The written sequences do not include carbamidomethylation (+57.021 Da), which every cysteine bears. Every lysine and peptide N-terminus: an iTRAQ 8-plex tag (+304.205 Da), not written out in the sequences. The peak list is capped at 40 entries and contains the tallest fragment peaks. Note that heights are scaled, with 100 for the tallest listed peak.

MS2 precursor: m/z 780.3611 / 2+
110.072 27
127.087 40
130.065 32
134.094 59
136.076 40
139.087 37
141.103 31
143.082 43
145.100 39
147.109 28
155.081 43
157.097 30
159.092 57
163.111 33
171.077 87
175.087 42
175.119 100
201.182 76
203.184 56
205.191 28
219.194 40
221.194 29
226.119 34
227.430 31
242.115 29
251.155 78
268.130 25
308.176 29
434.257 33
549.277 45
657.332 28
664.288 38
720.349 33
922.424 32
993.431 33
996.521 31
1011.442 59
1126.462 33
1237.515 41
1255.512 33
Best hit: EDGGGW(+15.99)WYNR
How sure: good
Modified residues: oxidation on W6
Elemental formula: C63[13C]7H94N19[15N]O21
Theoretical neutral mass: 1558.7108 Da
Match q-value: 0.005
Protein's organism: Capra hircus
Measured neutral mass: 1558.708 Da
Interpreted peaks: Imm-Y 136.08, Imm-W 159.09, y1 175.12, b1 434.26, b2 549.28, b5 720.35, b6 922.42, y8 1011.44, y9 1126.46

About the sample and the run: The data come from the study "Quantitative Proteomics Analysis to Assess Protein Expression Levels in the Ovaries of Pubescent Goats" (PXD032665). The origin of the sample is Capra hircus. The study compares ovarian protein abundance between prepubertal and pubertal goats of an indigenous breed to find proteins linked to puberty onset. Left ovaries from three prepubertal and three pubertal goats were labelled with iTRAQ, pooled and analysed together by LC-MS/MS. Sample details: strain: Anhui white goat; material: ovary; itraq mix: prepubertal and pubertal ovaries. Proteolysis was carried out with trypsin. Recorded on Q Exactive HF.